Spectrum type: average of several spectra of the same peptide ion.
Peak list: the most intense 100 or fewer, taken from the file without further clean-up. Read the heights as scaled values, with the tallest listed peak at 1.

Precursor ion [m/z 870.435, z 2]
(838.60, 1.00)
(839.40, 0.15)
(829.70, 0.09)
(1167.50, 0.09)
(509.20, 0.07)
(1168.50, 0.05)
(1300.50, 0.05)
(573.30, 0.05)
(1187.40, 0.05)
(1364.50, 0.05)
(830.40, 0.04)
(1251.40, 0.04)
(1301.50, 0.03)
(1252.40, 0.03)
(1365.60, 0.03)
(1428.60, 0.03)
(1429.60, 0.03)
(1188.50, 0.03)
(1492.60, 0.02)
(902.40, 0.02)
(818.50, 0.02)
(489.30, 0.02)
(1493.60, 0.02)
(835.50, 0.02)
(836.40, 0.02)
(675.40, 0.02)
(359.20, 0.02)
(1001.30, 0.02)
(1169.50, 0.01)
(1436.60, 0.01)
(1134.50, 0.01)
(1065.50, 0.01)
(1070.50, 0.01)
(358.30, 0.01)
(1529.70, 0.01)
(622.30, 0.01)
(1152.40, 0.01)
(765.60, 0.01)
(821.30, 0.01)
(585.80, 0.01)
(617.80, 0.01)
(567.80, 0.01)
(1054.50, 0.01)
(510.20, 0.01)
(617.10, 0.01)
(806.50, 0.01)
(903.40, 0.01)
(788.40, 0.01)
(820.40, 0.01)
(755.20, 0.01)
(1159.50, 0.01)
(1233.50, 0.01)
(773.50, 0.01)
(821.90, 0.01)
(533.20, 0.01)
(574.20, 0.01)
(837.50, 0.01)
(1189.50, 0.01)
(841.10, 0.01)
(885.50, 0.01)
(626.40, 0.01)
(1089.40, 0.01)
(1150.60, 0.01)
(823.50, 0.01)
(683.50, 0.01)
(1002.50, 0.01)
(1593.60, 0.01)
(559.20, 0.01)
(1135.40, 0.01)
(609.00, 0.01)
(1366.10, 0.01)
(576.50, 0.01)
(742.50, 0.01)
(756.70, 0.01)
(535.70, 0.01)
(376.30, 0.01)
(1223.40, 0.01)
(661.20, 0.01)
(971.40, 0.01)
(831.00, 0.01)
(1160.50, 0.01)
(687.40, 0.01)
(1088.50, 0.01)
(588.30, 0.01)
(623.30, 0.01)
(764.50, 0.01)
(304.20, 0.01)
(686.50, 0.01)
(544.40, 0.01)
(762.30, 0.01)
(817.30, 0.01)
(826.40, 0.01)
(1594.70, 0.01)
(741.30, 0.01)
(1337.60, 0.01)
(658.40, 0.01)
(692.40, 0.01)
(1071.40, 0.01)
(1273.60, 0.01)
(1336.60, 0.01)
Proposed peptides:
1. RM(+15.99)PGDLSEYSVIQTK	0.99
Chemical formula: C74H122N20O26S | Intensity explained: 59% | Cleavages seen: 5 of 14 | Species: Escherichia coli | Order not fixed by the main ion series: R1-D5, L6-E8, Y9-V11, T14-K15
Peak labels:
838.60 y7+
839.40 y7+ isotope
1167.50 y10+
1168.50 y10+ isotope
573.30 b5+
1364.50 b12+
1251.40 b11+
1252.40 b11+ isotope
1365.60 b12+ isotope
1492.60 b13+
902.40 b8+
489.30 y4+
1493.60 b13+ isotope
903.40 b8+ isotope
574.20 b5+ isotope

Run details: This one is from Escherichia coli. The method of fragmentation was CID. Fragment tolerance: 0.5 m/z.